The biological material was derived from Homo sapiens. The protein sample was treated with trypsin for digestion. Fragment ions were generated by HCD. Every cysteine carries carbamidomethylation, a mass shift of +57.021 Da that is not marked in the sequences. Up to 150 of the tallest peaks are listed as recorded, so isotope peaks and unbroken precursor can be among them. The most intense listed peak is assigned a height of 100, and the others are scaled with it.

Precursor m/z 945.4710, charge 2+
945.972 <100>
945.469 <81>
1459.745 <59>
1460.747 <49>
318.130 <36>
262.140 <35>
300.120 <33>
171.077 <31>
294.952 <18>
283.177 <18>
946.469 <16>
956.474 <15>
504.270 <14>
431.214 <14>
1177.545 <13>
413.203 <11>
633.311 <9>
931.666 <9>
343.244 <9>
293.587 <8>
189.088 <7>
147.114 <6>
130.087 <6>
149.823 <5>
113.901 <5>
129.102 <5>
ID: STELPGKNESTIEQ(deam)IDK
Match probability: 99%
Close rivals: none
Modifications: deamidation on Q14; Theoretical neutral mass: 1888.9266 Da; Mass error: +0.5 ppm; Matched intensity: 91%; Bond coverage: 9 of 16; Neutral mass: 1888.927 Da
Interpreted peaks: 147.114 -> y(1) | 262.140 -> y(2) | 504.270 -> y(4) | 633.311 -> y(5) | 1177.545 -> y(10) | 1459.745 -> y(13) | 189.088 -> b(2) | 318.130 -> b(3) | 431.214 -> b(4) | 956.474 -> b(9) | 129.102 -> y(1)-H2O | 130.087 -> y(1)-NH3 | 171.077 -> b(2)-H2O | 300.120 -> b(3)-H2O | 413.203 -> b(4)-H2O | 945.469 -> parent^2+ | 283.177 -> internal PGK | 945.972 -> parent^2+ iso1 | 946.469 -> parent^2+ iso2 | 1460.747 -> y(13) iso1